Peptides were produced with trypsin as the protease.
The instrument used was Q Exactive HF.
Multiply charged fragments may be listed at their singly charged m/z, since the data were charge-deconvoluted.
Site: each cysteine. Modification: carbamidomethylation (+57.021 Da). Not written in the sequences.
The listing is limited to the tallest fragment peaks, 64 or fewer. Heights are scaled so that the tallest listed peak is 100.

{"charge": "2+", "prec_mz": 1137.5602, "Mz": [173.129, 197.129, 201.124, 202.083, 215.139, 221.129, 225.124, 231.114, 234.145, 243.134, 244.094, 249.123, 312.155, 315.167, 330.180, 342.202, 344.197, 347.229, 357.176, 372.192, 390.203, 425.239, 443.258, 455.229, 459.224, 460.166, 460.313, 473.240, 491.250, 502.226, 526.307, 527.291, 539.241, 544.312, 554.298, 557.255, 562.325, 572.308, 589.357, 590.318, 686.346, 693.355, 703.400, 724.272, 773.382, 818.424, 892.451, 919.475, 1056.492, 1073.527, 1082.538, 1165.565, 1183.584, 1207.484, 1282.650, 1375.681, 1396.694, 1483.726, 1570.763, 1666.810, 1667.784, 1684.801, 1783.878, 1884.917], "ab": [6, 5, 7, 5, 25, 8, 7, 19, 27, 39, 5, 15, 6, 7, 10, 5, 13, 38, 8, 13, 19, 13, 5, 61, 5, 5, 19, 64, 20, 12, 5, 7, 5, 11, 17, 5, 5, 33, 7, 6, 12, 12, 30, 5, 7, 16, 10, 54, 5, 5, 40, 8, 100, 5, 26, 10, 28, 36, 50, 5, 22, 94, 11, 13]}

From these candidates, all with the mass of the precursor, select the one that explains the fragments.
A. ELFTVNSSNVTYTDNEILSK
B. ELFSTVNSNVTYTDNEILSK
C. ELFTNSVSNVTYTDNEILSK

A; ELFTVNSSNVTYTDNEILSK. Number of matched b and y ions: 20 for A, 15 for B and 18 for C.

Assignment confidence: near certain
Matched peaks:
234.15 y2
347.23 y3
460.31 y4
589.36 y5
703.40 y6
818.42 y7
919.48 y8
1082.54 y9
1183.58 y10
1282.65 y11
1396.69 y12
1483.73 y13
1570.76 y14
1684.80 y15
1783.88 y16
1884.92 y17
243.13 b2
390.20 b3
491.25 b4
590.32 b5
1165.57 y10-H2O
225.12 b2-H2O
372.19 b3-H2O
473.24 b4-H2O
572.31 b5-H2O
686.35 b6-H2O
773.38 b7-H2O
1073.53 b10-H2O
215.14 a2
562.33 a5
173.13 TV-CO internal
201.12 TV internal
202.08 NS internal
221.13 FT-CO internal
231.11 FT-H2O internal
244.09 NE internal
249.12 FT internal
315.17 TVN internal
357.18 NEI internal
460.17 TDNE internal